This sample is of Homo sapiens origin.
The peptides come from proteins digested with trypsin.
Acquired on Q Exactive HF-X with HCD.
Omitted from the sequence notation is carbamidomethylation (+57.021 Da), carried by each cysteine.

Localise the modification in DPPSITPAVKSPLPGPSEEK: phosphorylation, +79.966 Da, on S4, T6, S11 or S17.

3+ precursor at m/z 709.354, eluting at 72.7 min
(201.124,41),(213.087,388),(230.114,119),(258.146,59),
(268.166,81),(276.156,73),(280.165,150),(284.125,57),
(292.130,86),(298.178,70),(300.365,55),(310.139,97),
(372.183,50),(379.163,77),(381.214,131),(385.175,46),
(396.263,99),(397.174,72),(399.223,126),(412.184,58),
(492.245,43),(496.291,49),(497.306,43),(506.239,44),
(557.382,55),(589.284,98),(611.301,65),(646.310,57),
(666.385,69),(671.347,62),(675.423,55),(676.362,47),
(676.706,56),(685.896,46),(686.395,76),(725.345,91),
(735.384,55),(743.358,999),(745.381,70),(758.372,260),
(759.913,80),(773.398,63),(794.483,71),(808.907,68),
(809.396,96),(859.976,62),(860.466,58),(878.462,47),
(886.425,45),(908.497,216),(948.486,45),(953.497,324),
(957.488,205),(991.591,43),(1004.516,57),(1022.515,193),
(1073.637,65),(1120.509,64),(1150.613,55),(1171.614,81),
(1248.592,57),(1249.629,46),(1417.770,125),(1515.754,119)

Judged by b6 at 611.301, y14^2 at 758.372 and y14 at 1515.754, the fit is to S11 and not to T6. The signal assigned to y5 at 589.284, y7 at 743.358 and y9 at 953.497 is compatible with S11 and not with S17. The modification must be on S11, not on S4, to fit b4 at 397.174, y14^2 at 758.372 and y14 at 1515.754. The site is S11, and the peptide is written DPPSITPAVKS(ph)PLPGPSEEK.

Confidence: 99%
Fragment annotation:
y7 743.358
b2 213.087
y9 953.497
y14^2 758.372
y18-H3PO4^2 908.497
y18^2 957.488
y10-H3PO4 1022.515
internal PSI-H2O 280.165
internal PSIT 399.223
y14-H3PO4 1417.770
y14 1515.754
internal PAVK 396.263
y5 589.284
b3 310.139
b16-NH3^2 809.396
y7-H2O 725.345
b3-H2O 292.130
internal PAV 268.166
y15-H3PO4^2 759.913
b4-H2O 379.163
y2 276.156
b4 397.174
internal PSI 298.178
y15^2 808.907
b6 611.301
y10 1120.509
y17-H3PO4^2 859.976
y2-H2O 258.146
b9-H2O 860.466
y6 646.310
y11 1248.592
precursor-H3PO4^3 676.706
y11-H3PO4 1150.613
y7^2 372.183
b9 878.462
y18-H2O^2 948.486
internal KS(ph)PL 506.239
b5-H2O 492.245
internal SI 201.124